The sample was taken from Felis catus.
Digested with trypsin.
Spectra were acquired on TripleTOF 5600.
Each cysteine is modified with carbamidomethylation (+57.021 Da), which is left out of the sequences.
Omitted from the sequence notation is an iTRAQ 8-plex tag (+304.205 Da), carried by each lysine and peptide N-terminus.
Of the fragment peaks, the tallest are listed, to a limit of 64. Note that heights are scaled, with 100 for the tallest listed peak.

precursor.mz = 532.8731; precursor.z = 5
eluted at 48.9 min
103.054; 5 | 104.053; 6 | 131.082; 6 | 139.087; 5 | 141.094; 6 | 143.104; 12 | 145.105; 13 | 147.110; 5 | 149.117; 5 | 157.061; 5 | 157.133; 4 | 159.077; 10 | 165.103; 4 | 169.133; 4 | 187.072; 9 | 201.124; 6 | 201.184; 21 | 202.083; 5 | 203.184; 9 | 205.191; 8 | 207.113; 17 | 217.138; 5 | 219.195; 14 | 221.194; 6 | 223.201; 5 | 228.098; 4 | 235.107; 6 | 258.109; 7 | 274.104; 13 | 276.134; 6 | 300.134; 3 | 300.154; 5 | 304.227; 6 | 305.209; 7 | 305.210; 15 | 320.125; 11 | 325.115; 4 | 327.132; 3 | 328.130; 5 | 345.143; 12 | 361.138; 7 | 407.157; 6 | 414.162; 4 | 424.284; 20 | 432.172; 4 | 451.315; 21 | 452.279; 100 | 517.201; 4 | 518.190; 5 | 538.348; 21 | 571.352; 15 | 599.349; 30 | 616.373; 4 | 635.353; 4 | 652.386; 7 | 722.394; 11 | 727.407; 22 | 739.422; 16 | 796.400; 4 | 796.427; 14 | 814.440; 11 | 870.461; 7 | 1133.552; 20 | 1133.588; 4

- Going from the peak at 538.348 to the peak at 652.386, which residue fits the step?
  Taking the difference yields 114.038, in agreement with asparagine (N), residue mass 114.043.

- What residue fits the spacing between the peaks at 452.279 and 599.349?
  A gap of 147.070 fits phenylalanine (F), residue mass 147.068.

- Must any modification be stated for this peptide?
  Negative.

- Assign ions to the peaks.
  452.279  b(1)
599.349  b(2)
727.407  b(3)
538.348  y(2)
451.315  y(1)
1133.552  b(7)
424.284  a(1)
207.113  int(SF-CO)
739.422  y(4)
571.352  a(2)
305.210  cleaved tag
796.427  b(4)-H2O
274.104  int(SAD)
320.125  int(FGD)
722.394  y(4)-NH3
814.440  b(4)
159.077  int(SA)
187.072  int(AD)
652.386  y(3)
870.461  y(5)
258.109  int(ADA)
276.134  int(FQ)
407.157  int(SFGD)
104.053  immonium M
235.107  int(SF)
201.124  int(LS)
131.082  int(SA-CO)
202.083  int(SN)
300.154  int(DAI)

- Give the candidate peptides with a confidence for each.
  FFQSFGDLSSADAIMSNSK, firm

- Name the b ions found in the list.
  b1, b2, b3, b4 and b7.

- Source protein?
  Globin A1 (GLNA1, M3WVZ4), residues 42 to 60.

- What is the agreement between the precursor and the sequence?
  Referenced to the computed m/z of 532.8755, the error is -4.6 ppm.

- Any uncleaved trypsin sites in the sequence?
  Missed cleavages: none.